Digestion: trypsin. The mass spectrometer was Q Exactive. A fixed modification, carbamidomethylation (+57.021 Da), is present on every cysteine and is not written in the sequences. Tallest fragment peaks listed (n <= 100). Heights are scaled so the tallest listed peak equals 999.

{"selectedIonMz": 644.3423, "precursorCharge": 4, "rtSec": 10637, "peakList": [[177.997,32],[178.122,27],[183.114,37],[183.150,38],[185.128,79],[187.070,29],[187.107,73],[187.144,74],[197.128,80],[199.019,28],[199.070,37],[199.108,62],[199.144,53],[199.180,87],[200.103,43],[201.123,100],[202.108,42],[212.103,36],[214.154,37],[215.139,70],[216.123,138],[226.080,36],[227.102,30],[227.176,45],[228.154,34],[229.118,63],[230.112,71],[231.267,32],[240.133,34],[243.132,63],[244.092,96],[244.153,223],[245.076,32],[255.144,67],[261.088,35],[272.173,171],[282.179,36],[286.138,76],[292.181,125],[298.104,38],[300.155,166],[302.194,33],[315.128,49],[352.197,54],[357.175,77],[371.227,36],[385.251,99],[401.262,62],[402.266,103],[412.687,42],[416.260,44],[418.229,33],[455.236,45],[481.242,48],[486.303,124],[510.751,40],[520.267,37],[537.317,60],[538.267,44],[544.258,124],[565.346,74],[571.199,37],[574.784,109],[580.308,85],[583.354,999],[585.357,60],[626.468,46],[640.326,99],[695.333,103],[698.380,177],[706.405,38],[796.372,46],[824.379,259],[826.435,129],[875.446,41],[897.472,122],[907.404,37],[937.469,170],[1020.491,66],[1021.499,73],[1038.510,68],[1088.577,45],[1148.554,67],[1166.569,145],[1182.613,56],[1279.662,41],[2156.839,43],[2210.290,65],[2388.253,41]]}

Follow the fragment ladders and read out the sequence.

The neutral mass calculated from the precursor m/z 644.3423 and charge 4+ is 2573.340 Da.

The y ladder begins at 19.018 (water plus a proton) and is read from the C-terminus:
y2 272.173: +253.155 = possibly P + R (order not shown)
y3 385.251: +113.078 = L/I
y4 486.303: +101.052 = T
y5 583.354: +97.051 = P
y6 698.380: +115.026 = D
y7 826.435: +128.055 = Q
y8 897.472: +71.037 = A
y? 1182.613: +285.141 = possibly E + R, or V + W (order not shown)
Gap between the last y ion and the whole peptide (MH+): 1391.73 = an open gap

Here is the b series, read from the N-terminus and starting from a proton (1.007):
b2 215.139: +214.132 = possibly L/I + T (order not shown)
b3 352.197: +137.058 = H
b4 481.242: +129.045 = E
b5 580.308: +99.066 = V
b6 695.333: +115.025 = D
b7 824.379: +129.046 = E
b8 937.469: +113.090 = L/I
b9 1038.510: +101.041 = T
b10 1166.569: +128.059 = Q
b11 1279.662: +113.093 = L/I

b 1279.662 plus y 1182.613 differs from the neutral mass plus two protons by 113.08 = L/I

What the steps support is {214.132}HEVDELTQLL{285.141}AQDPTL{253.155}; they leave the rest open. Each L may be isoleucine.

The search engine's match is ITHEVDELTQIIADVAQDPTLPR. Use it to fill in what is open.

214.132 = IT (calculated 214.132)
285.141 = ADV (calculated 285.132)
253.155 = PR (calculated 253.154)
Its calculated mass is 2573.334 Da, and the precursor gives 2573.340.

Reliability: 99%
Identified fragments:
583.354: y5
824.379: b7
698.380: y6
272.173: y2
937.469: b8
300.155: internal IAD
1166.569: b10
826.435: y7
292.181: y5 2+
486.303: y4
897.472: y8
574.784: b10-H2O 2+
695.333: b6
201.123: internal EV-CO
385.251: y3
640.326: b11 2+
244.092: internal QD
199.180: internal II-CO
580.308: b5
197.128: b2-H2O
185.128: internal IA
357.175: internal ADVA
286.138: internal ADV
187.144: a2
565.346: y5-H2O
1021.499: b9-H2O M+1
230.112: internal TQ
215.139: b2
1038.510: b9
1148.554: b10-H2O
255.144: y2-NH3
1020.491: b9-H2O
229.118: internal EV
243.132: internal EL
199.108: internal PT
1182.613: y11
352.197: b3
315.128: internal AQD
481.242: b4
227.176: internal II
200.103: internal AQ
412.687: b7 2+
1279.662: b11
510.751: b9-H2O 2+
212.103: internal TQ-H2O
245.076: internal DE
187.070: internal AD